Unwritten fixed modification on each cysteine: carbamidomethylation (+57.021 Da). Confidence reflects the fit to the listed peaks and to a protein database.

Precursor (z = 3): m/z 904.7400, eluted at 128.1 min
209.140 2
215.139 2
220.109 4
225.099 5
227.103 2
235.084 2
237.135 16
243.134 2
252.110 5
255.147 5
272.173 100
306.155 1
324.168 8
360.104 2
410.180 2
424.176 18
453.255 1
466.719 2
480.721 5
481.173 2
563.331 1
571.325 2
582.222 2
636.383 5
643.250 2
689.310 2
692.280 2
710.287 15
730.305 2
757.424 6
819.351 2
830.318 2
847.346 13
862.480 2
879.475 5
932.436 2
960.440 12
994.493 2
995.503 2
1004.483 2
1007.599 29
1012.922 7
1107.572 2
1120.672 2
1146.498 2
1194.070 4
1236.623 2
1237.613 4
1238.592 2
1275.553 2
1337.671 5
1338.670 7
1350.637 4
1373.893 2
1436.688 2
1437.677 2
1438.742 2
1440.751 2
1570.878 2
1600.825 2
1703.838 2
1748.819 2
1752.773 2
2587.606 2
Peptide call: HNNDTQHIWESDSN[+0.9840]EFSVIADPR [99%]
Monoisotopic mass: 2711.1848 Da; Bond coverage: 12 of 22; Protein match: Endoplasmin (HSP90B1, P14625); Taxon: Homo sapiens; Neutral mass: 2711.198 Da; Order taken from the database: H1-N2, N3-D4, D12-F16, S17-V18, I19-D21, P22-R23
Peak annotations:
* 235.08 = b2-NH3
* 252.11 = b2
* 255.15 = y2-NH3
* 272.17 = y2
* 424.18 = b7^2
* 480.72 = b8^2
* 481.17 = b4
* 571.33 = y5
* 582.22 = b5
* 692.28 = b6-H2O
* 710.29 = b6
* 730.31 = b12-H2O^2
* 757.42 = y7
* 819.35 = a7
* 830.32 = b7-NH3
* 847.35 = b7
* 932.44 = a8
* 960.44 = b8
* 1012.92 = b17-H2O^2
* 1146.50 = b9
* 1275.55 = b10
* 1350.64 = y12
* 1437.68 = y13
* 1752.77 = y15

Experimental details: The specimen is from Homo sapiens. Sample details: material: colon mucosa biopsy (sigmoid); clinical group: ulcerative colitis (non-inflamed tissue); method: nanoLC C18, Q Exactive Plus, positive DDA, label-free. Digestion of the proteins employed trypsin. Precursors were fragmented using HCD.